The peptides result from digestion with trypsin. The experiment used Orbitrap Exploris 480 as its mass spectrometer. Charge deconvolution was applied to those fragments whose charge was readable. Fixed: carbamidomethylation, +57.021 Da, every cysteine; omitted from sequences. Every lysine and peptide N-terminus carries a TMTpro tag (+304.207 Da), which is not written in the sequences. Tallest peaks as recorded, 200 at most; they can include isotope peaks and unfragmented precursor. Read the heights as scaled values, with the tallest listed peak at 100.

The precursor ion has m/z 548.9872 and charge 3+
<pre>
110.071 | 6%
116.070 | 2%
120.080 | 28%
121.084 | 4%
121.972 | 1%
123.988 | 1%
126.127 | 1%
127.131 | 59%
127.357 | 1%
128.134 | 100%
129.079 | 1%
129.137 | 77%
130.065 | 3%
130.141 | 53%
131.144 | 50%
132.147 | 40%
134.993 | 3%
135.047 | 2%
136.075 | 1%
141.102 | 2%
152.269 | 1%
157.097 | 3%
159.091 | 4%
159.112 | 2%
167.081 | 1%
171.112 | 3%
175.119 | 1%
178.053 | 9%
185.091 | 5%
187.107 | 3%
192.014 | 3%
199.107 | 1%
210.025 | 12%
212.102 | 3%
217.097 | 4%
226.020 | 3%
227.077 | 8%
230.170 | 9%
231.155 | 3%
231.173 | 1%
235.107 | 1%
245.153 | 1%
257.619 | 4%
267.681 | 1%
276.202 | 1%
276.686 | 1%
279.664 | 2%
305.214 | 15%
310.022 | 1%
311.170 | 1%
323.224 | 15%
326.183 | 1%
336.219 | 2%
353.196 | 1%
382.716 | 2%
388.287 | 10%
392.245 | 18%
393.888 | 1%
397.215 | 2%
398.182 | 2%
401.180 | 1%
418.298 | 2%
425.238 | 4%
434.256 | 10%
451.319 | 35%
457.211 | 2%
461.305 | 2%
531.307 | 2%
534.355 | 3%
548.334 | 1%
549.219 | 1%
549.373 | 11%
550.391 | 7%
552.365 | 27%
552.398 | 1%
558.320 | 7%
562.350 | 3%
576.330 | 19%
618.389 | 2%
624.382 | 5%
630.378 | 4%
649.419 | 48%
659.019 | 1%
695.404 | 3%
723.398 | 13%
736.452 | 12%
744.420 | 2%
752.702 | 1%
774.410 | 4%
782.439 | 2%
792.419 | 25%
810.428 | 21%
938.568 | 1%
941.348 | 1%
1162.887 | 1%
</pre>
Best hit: SPSFSVSPTK [0.99]
Modified residues: only the fixed ones
Formula: C62[13C]14H123N13[15N]4O22
Monoisotopic mass: 1643.9380 Da
Share of listed intensity explained: 78%
Bonds covered: 8 of 9
Observed mass: 1643.940 Da
Labelled peaks:
128.134  reporter ion
129.137  reporter ion
127.131  reporter ion
130.141  reporter ion
131.144  reporter ion
649.419  y3
132.147  reporter ion
451.319  y1
120.080  imm F
552.365  y2
792.419  b5-H2O
810.428  b5
576.330  b3
392.245  b1
305.214  intact tag
723.398  b4
736.452  y4
558.320  b3-H2O
185.091  int(PS)
121.084  imm F iso1
217.097  int(SF-H2O)
187.107  int(SV)
534.355  y2-H2O
695.404  a4
171.112  int(PT-CO)
157.097  int(PS-CO)
159.112  int(SV-CO)
782.439  a5
461.305  a2
267.681  y2-H2O++
276.686  y2++
235.107  int(SF)
126.127  reporter ion
199.107  int(PT)
167.081  int(PS-H2O)